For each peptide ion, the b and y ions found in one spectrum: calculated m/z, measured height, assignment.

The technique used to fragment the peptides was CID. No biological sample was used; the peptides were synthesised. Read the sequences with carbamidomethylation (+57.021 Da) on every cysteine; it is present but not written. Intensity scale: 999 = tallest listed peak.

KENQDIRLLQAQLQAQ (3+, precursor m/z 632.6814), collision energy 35
218.114 56 y2
258.145 5 b2
308.140 2 b5²⁺
346.172 20 y3
372.188 4 b3
442.733 11 b7²⁺
459.256 30 y4
499.275 6 b8²⁺
500.246 5 b4
555.817 43 b9²⁺
584.844 147 y10²⁺
587.315 22 y5
615.273 85 b5
619.846 42 b10²⁺
641.385 7 y11²⁺
655.365 46 b11²⁺
658.352 20 y6
719.394 155 b12²⁺
728.357 9 b6
762.928 13 y13²⁺
775.936 197 b13²⁺
786.410 21 y7
819.950 51 y14²⁺
839.965 779 b14²⁺
875.484 999 b15²⁺
884.458 26 b7
884.471 26 y15²⁺
899.495 5 y8
997.543 2 b8
1012.579 2 y9
1110.627 1 b9
1168.680 1 y10
1238.685 1 b10
1281.764 1 y11
1309.722 1 b11
1396.791 1 y12
1437.781 1 b12
1550.865 1 b13

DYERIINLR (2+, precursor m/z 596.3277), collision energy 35
175.119 15 y1
279.098 8 b2
288.203 11 y2
314.711 1 y5²⁺
339.166 1 b5²⁺
392.761 146 y6²⁺
402.246 29 y3
408.140 7 b3
452.730 2 b7²⁺
457.283 19 y7²⁺
509.272 6 b8²⁺
515.330 52 y4
538.814 999 y8²⁺
564.241 25 b4
628.414 66 y5
677.325 16 b5
790.409 35 b6
904.452 37 b7
913.558 1 y7
1017.536 38 b8

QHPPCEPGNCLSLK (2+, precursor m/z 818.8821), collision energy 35
260.197 15 y2
266.125 19 b2
347.229 28 y3
363.178 11 b3
396.208 1 y7²⁺
452.193 7 b8²⁺
460.230 13 b4
460.313 13 y4
509.214 19 b9²⁺
509.255 19 y9²⁺
589.229 10 b10²⁺
620.261 17 b5
620.344 17 y5
637.797 7 y11²⁺
645.771 30 b11²⁺
686.323 999 y12²⁺
689.287 22 b12²⁺
734.387 9 y6
745.829 41 b13²⁺
749.304 14 b6
791.408 71 y7
846.356 5 b7
888.461 117 y8
903.378 4 b8
1017.421 25 b9
1017.503 25 y9
1177.451 11 b10
1177.534 11 y10
1274.587 60 y11
1290.535 2 b11
1371.640 339 y12
1377.567 5 b12
1490.651 14 b13
1508.698 3 y13

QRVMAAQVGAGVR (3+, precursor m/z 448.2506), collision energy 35
143.087 3 b2²⁺
166.108 2 y3²⁺
175.119 22 y1
230.137 11 y5²⁺
258.142 6 b4²⁺
274.187 37 y2
279.672 126 y6²⁺
285.167 15 b2
293.660 13 b5²⁺
329.179 73 b6²⁺
331.209 179 y3
343.701 80 y7²⁺
379.219 147 y8²⁺
384.235 110 b3
393.208 734 b7²⁺
402.246 168 y4
414.738 16 y9²⁺
442.742 229 b8²⁺
459.267 999 y5
471.253 252 b9²⁺
480.258 5 y10²⁺
506.771 247 b10²⁺
515.276 18 b4
529.792 10 y11²⁺
535.282 61 b11²⁺
558.336 323 y6
584.816 36 b12²⁺
586.313 45 b5
657.350 95 b6
686.394 47 y7
757.432 5 y8
785.409 160 b7
828.469 2 y9
884.477 4 b8
941.499 1 b9
1069.557 1 b11

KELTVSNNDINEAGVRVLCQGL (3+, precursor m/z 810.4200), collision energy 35
258.145 2 b2
286.176 3 b5²⁺
317.182 16 y3
329.692 5 b6²⁺
371.229 6 b3
423.237 2 y7²⁺
472.277 5 b4
477.213 158 y4
501.249 11 b9²⁺
501.282 11 y9²⁺
536.800 6 y10²⁺
557.791 11 b10²⁺
571.345 26 b5
590.297 29 y5
601.322 9 y11²⁺
614.812 14 b11²⁺
658.343 22 y12²⁺
658.377 22 b6
679.333 61 b12²⁺
689.365 36 y6
714.852 43 b13²⁺
714.885 43 y13²⁺
743.363 20 b14²⁺
772.398 25 y14²⁺
772.420 25 b7
829.420 10 y15²⁺
845.466 56 y7
870.947 89 b16²⁺
886.441 5 y16²⁺
886.463 5 b8
920.482 127 b17²⁺
929.957 10 y17²⁺
944.535 18 y8
977.024 999 b18²⁺
1001.490 48 b9
1001.556 48 y9
1030.016 7 y19²⁺
1057.039 254 b19²⁺
1072.593 17 y10
1086.557 9 y20²⁺
1114.574 15 b10
1121.068 147 b20²⁺
1149.579 98 b21²⁺
1151.079 84 y21²⁺
1201.636 4 y11
1228.617 2 b11
1315.679 6 y12
1357.659 5 b12
1428.697 3 b13
1428.763 3 y13
1485.718 2 b14
1584.786 1 b15

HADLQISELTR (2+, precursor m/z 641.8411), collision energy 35
209.103 249 b2
276.167 23 y2
303.166 1 y5²⁺
324.130 139 b3
339.682 4 b6²⁺
359.708 1 y6²⁺
383.198 4 b7²⁺
389.251 85 y3
423.738 3 y7²⁺
437.214 125 b4
447.719 2 b8²⁺
480.280 4 y8²⁺
504.261 10 b9²⁺
518.293 67 y4
554.785 8 b10²⁺
565.273 169 b5
573.312 4 y10²⁺
605.325 281 y5
678.357 145 b6
718.409 999 y6
765.389 30 b7
846.468 316 y7
894.432 64 b8
959.552 385 y8
1007.516 40 b9
1074.579 860 y9
1108.563 32 b10
1145.616 300 y10

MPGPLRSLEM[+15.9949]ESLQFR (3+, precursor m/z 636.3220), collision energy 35
229.101 59 b2
282.169 18 y4²⁺
286.122 40 b3
322.187 38 y2
370.200 26 b7²⁺
383.175 16 b4
390.206 11 y6²⁺
426.742 78 b8²⁺
450.246 83 y3
463.724 57 y7²⁺
491.263 71 b9²⁺
496.259 35 b5
528.245 38 y8²⁺
563.330 114 y4
564.781 99 b10²⁺
584.787 48 y9²⁺
628.303 306 y10²⁺
650.362 114 y5
652.360 34 b6
672.818 27 b12²⁺
706.354 32 y11²⁺
729.360 47 b13²⁺
739.392 94 b7
762.896 28 y12²⁺
779.405 114 y6
793.389 33 b14²⁺
811.422 269 y13²⁺
839.933 878 y14²⁺
852.476 130 b8
866.923 44 b15²⁺
888.459 999 y15²⁺
926.440 57 y7
981.519 21 b9
1055.483 21 y8
1128.554 9 b10
1168.567 12 y9
1255.599 2 y10
1257.597 7 b11
1411.700 2 y11
1457.713 1 b13

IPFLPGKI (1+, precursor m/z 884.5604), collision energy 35
260.197 24 y2
317.218 30 y3
358.213 242 b3
414.271 999 y4
471.297 194 b4
527.355 281 y5
568.349 36 b5
625.371 63 b6
674.424 126 y6
753.466 605 b7
771.476 292 y7

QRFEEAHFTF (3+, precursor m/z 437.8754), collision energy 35
166.086 238 y1
267.134 56 y2
276.134 8 y4²⁺
281.143 28 b4²⁺
285.167 14 b2
311.653 2 y5²⁺
345.664 198 b5²⁺
376.174 11 y6²⁺
381.182 489 b6²⁺
414.202 44 y3
432.235 288 b3
440.695 9 y7²⁺
449.712 32 b7²⁺
514.230 64 y8²⁺
523.246 109 b8²⁺
551.261 29 y4
561.278 17 b4
573.770 999 b9²⁺
592.280 6 y9²⁺
622.298 19 y5
690.321 58 b5
751.341 19 y6
761.358 84 b6
898.417 1 b7
1027.452 1 y8